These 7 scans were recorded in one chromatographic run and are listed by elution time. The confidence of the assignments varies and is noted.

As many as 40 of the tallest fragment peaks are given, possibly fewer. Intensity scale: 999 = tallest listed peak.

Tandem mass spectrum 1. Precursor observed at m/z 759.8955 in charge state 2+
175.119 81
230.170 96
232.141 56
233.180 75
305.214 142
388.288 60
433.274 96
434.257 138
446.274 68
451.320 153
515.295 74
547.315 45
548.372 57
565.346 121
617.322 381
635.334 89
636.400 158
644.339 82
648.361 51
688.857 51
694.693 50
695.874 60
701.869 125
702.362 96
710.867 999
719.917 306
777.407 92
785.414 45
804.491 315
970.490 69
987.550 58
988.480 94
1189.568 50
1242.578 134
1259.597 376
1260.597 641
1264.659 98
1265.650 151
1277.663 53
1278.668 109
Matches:
1. [TMTpro]-EGGS[Phospho]PAGQK[TMTpro] - 99%
Modifications: a TMTpro tag on the N-terminus, phosphorylation on S4 and a TMTpro tag on K9 | Observed mass: 1517.776 Da
Labelled peaks:
175.119 81 none
230.170 96 none
232.141 56 none
233.180 75 none
305.214 142 intact tag
388.288 60 none
433.274 96 none
434.257 138 b1
446.274 68 none
451.320 153 y1
515.295 74 none
547.315 45 none
548.372 57 none
565.346 121 none
617.322 381 b4-H3PO4
635.334 89 none
636.400 158 y3
644.339 82 none
648.361 51 none
688.857 51 none
694.693 50 none
695.874 60 none
701.869 125 none
702.362 96 none
710.867 999 none
719.917 306 none
777.407 92 none
785.414 45 b6-H3PO4
804.491 315 y5
970.490 69 b8-H3PO4
987.550 58 y8-H3PO4
988.480 94 none
1189.568 50 none
1242.578 134 none
1259.597 376 none
1260.597 641 none
1264.659 98 none
1265.650 151 none
1277.663 53 none
1278.668 109 none

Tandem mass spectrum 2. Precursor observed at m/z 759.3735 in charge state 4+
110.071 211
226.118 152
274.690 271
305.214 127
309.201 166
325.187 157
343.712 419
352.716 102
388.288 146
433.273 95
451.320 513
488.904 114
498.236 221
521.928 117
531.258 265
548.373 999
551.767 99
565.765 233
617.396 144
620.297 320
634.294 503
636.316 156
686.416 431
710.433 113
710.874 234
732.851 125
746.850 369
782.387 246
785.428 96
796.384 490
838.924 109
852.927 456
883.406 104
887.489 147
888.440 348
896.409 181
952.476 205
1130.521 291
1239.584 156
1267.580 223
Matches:
1. [TMTpro]-QESC[Carbamidomethyl]SPHHPQVLAQQGSGSS[Phospho]PK[TMTpro] - 99%
Modifications: a TMTpro tag on the N-terminus, carbamidomethylation on C4, phosphorylation on S20 and a TMTpro tag on K22 | Observed mass: 3033.465 Da
Labelled peaks:
110.071 211 Imm-H
226.118 152 int(PQ)
274.690 271 y2^2+
305.214 127 intact tag
309.201 166 y3-H3PO4^2+
325.187 157 int(PQV)
343.712 419 none
352.716 102 y4-H3PO4^2+
388.288 146 none
433.273 95 b1
451.320 513 y1
488.904 114 none
498.236 221 b10^3+
521.928 117 none
531.258 265 b11^3+
548.373 999 y2
551.767 99 none
565.765 233 b7^2+
617.396 144 y3-H3PO4
620.297 320 none
634.294 503 b8^2+
636.316 156 none
686.416 431 none
710.433 113 none
710.874 234 none
732.851 125 none
746.850 369 b10^2+
782.387 246 none
785.428 96 none
796.384 490 b11^2+
838.924 109 none
852.927 456 b12^2+
883.406 104 none
887.489 147 none
888.440 348 b13^2+
896.409 181 b5
952.476 205 b14^2+
1130.521 291 b7
1239.584 156 a8
1267.580 223 b8

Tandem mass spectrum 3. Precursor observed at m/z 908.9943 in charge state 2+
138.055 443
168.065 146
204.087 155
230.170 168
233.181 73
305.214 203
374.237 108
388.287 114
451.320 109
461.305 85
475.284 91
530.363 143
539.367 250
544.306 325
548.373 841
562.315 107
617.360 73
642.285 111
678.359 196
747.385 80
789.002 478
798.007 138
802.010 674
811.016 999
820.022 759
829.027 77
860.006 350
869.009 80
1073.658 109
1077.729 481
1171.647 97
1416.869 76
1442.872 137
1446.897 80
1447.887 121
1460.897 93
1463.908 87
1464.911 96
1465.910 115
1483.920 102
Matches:
1. [TMTpro]-S[Phospho]TS[Phospho]PK[TMTpro]PK[TMTpro] - 75%
2. [TMTpro]-ST[Phospho]S[Phospho]PK[TMTpro]PK[TMTpro] - 20%
Observed mass: 1815.974 Da
Labelled peaks under the best match:
138.055 443 none
168.065 146 none
204.087 155 none
230.170 168 none
233.181 73 none
305.214 203 intact tag
374.237 108 none
388.287 114 none
451.320 109 y1
461.305 85 none
475.284 91 b2-H3PO4
530.363 143 y2-H2O
539.367 250 y4^2+
544.306 325 none
548.373 841 y2
562.315 107 none
617.360 73 none
642.285 111 b3-H3PO4
678.359 196 none
747.385 80 none
789.002 478 none
798.007 138 none
802.010 674 none
811.016 999 none
820.022 759 none
829.027 77 none
860.006 350 precursor-H3PO4^2+
869.009 80 none
1073.658 109 none
1077.729 481 y4
1171.647 97 b5-H3PO4
1416.869 76 none
1442.872 137 none
1446.897 80 none
1447.887 121 none
1460.897 93 none
1463.908 87 none
1464.911 96 none
1465.910 115 none
1483.920 102 none

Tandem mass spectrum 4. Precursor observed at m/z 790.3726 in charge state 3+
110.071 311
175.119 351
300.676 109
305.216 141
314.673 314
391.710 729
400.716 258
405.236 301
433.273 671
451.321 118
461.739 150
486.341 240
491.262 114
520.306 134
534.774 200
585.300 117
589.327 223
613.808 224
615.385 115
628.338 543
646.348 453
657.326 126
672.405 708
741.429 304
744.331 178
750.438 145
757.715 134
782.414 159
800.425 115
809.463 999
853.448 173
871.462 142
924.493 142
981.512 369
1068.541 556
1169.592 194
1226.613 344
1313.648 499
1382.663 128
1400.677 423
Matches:
1. [TMTpro]-QSS[Phospho]GPGASSGTSGDHGELVVR - 95%
Modifications: a TMTpro tag on the N-terminus and phosphorylation on S3 | Observed mass: 2368.096 Da
Labelled peaks:
110.071 311 Imm-H
175.119 351 y1
300.676 109 none
305.216 141 intact tag
314.673 314 none
391.710 729 none
400.716 258 none
405.236 301 y7^2+
433.273 671 b1
451.321 118 none
461.739 150 none
486.341 240 y4
491.262 114 y9^2+
520.306 134 b2
534.774 200 y10^2+
585.300 117 y11^2+
589.327 223 b3-H3PO4
613.808 224 y12^2+
615.385 115 y5
628.338 543 none
646.348 453 b4-H3PO4
657.326 126 y13^2+
672.405 708 y6
741.429 304 none
744.331 178 b4
750.438 145 none
757.715 134 precursor-H3PO4^3+
782.414 159 none
800.425 115 b6-H3PO4
809.463 999 y7
853.448 173 none
871.462 142 b7-H3PO4
924.493 142 y8
981.512 369 y9
1068.541 556 y10
1169.592 194 y11
1226.613 344 y12
1313.648 499 y13
1382.663 128 y14-H2O
1400.677 423 y14

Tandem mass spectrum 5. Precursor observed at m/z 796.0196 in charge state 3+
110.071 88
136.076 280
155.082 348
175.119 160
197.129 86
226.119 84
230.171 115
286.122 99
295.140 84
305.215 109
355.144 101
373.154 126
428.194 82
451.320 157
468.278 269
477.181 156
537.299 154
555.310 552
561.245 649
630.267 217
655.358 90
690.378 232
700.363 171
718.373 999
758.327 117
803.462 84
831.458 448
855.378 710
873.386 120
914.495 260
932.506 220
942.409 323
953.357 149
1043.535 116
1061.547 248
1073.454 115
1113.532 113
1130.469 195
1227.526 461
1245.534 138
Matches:
1. [TMTpro]-YSYLTEPGMSPQS[Phospho]PC[Carbamidomethyl]ER - 99%
Modifications: a TMTpro tag on the N-terminus, phosphorylation on S13 and carbamidomethylation on C15 | Observed mass: 2385.037 Da
Labelled peaks:
110.071 88 none
136.076 280 Imm-Y
155.082 348 int(PG)
175.119 160 y1
197.129 86 none
226.119 84 int(PQ)
230.171 115 none
286.122 99 int(PGM)
295.140 84 none
305.215 109 intact tag
355.144 101 none
373.154 126 int(PGMS)
428.194 82 y7-H3PO4^2+
451.320 157 none
468.278 269 b1
477.181 156 y7^2+
537.299 154 b2-H2O
555.310 552 b2
561.245 649 y4
630.267 217 y5-H3PO4
655.358 90 none
690.378 232 a3
700.363 171 b3-H2O
718.373 999 b3
758.327 117 y6-H3PO4
803.462 84 a4
831.458 448 b4
855.378 710 y7-H3PO4
873.386 120 none
914.495 260 b5-H2O
932.506 220 b5
942.409 323 y8-H3PO4
953.357 149 y7
1043.535 116 b6-H2O
1061.547 248 b6
1073.454 115 y9-H3PO4
1113.532 113 none
1130.469 195 y10-H3PO4
1227.526 461 y11-H3PO4
1245.534 138 none

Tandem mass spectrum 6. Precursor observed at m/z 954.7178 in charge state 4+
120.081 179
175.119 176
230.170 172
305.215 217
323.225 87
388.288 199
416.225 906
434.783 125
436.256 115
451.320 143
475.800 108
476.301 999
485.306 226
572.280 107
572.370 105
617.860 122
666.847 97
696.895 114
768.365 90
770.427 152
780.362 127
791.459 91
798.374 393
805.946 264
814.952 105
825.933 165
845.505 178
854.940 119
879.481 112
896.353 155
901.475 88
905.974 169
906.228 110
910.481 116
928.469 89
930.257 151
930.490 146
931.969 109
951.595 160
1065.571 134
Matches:
1. [TMTpro]-MK[TMTpro]T[Phospho]PADTGFAFPDWAYK[TMTpro]PESS[Phospho]PGSR - 85%
2. [TMTpro]-MK[TMTpro]T[Phospho]PADTGFAFPDWAYK[TMTpro]PES[Phospho]SPGSR - 15%
Modifications: a TMTpro tag on the N-terminus, a TMTpro tag on K2, phosphorylation on T3, a TMTpro tag on K17 and phosphorylation on S21 | Observed mass: 3814.842 Da
Labelled peaks under the best match:
120.081 179 Imm-F
175.119 176 y1
230.170 172 none
305.215 217 intact tag
323.225 87 none
388.288 199 none
416.225 906 y4
434.783 125 b2^2+
436.256 115 b1
451.320 143 none
475.800 108 none
476.301 999 b3-H3PO4^2+
485.306 226 none
572.280 107 y6-H3PO4
572.370 105 none
617.860 122 b6-H3PO4^2+
666.847 97 b6^2+
696.895 114 b8-H3PO4^2+
768.365 90 none
770.427 152 b9-H3PO4^2+
780.362 127 none
791.459 91 none
798.374 393 y8-H3PO4
805.946 264 b10-H3PO4^2+
814.952 105 none
825.933 165 y12-H3PO4^2+
845.505 178 none
854.940 119 b10^2+
879.481 112 b11-H3PO4^2+
896.353 155 y8
901.475 88 none
905.974 169 none
906.228 110 none
910.481 116 none
928.469 89 b11^2+
930.257 151 none
930.490 146 none
931.969 109 y14-H3PO4^2+
951.595 160 b3-H3PO4
1065.571 134 int(PDWAYK[TMTpro])

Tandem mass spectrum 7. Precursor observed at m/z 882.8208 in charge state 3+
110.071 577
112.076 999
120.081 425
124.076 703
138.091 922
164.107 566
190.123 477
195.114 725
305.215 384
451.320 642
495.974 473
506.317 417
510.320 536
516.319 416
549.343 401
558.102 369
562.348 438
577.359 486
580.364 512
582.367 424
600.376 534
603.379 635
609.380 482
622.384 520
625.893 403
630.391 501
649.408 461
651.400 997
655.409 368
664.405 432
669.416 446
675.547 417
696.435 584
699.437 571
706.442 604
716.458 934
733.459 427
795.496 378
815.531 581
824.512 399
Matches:
1. [TMTpro]-AQVLVEDISDILEEHAEK[TMTpro] - 90%
Modifications: a TMTpro tag on the N-terminus and a TMTpro tag on K18 | Observed mass: 2645.441 Da
Labelled peaks:
110.071 577 Imm-H
112.076 999 none
120.081 425 none
124.076 703 none
138.091 922 none
164.107 566 none
190.123 477 none
195.114 725 none
305.215 384 intact tag
451.320 642 y1
495.974 473 none
506.317 417 none
510.320 536 none
516.319 416 none
549.343 401 none
558.102 369 none
562.348 438 y2-H2O
577.359 486 none
580.364 512 y2
582.367 424 none
600.376 534 none
603.379 635 b3
609.380 482 none
622.384 520 none
625.893 403 none
630.391 501 none
649.408 461 none
651.400 997 y3
655.409 368 none
664.405 432 none
669.416 446 none
675.547 417 none
696.435 584 none
699.437 571 b4-NH3
706.442 604 none
716.458 934 b4
733.459 427 none
795.496 378 none
815.531 581 b5
824.512 399 none

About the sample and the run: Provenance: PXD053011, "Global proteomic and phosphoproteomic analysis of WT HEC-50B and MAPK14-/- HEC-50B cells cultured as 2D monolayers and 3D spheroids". Sample origin: Homo sapiens. Conditions of this sample: strain: HEC-50B; material: cells; time: 12 days culture; extract: phosphopeptides (Fe-NTA enrichment); mixed conditions: wild type and MAPK14 knockout, 2D monolayer and 3D spheroid; fraction: 3. Digestion of the proteins employed trypsin. Precursors were fragmented using HCD; instrument: Orbitrap Exploris 480.